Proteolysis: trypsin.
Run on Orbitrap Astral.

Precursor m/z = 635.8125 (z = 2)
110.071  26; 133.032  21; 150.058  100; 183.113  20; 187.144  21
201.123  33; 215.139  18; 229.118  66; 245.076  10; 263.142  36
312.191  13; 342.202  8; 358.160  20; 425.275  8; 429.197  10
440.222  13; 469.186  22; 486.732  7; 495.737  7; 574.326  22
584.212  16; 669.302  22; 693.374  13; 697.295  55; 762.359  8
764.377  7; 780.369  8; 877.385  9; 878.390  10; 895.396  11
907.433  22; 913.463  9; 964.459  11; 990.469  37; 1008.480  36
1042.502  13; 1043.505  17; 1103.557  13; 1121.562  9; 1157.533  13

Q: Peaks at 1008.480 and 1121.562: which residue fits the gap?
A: With a residue mass of 113.084, leucine or isoleucine (L/I) matches the gap of 113.082.

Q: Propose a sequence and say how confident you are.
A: LDEAMHPLTLM (99%)

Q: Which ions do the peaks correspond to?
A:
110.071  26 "immonium H"; 133.032  21 "?"; 150.058  100 "y1"; 183.113  20 "?"; 187.144  21 "internal LT-CO"
201.123  33 "a2"; 215.139  18 "internal LT"; 229.118  66 "b2"; 245.076  10 "internal DE"; 263.142  36 "y2"
312.191  13 "internal PLT"; 342.202  8 "?"; 358.160  20 "b3"; 425.275  8 "internal PLTL"; 429.197  10 "b4"
440.222  13 "?"; 469.186  22 "internal EAMH"; 486.732  7 "?"; 495.737  7 "b9-H2O²⁺"; 574.326  22 "y5"
584.212  16 "?"; 669.302  22 "a6"; 693.374  13 "y6-H2O"; 697.295  55 "b6"; 762.359  8 "?"
764.377  7 "?"; 780.369  8 "?"; 877.385  9 "?"; 878.390  10 "?"; 895.396  11 "?"
907.433  22 "b8"; 913.463  9 "y8"; 964.459  11 "?"; 990.469  37 "b9-H2O"; 1008.480  36 "b9"
1042.502  13 "y9"; 1043.505  17 "?"; 1103.557  13 "b10-H2O"; 1121.562  9 "b10"; 1157.533  13 "y10"

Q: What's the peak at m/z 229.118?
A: The ion b2 gives the peak at m/z 229.118; it corresponds to the first 2 residues (LD), charge 1+.

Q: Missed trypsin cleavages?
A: No missed cleavages.

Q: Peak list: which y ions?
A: y1, y2, y5, y8, y9 and y10.

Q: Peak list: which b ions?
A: b2, b3, b4, b6, b8, b9 and b10.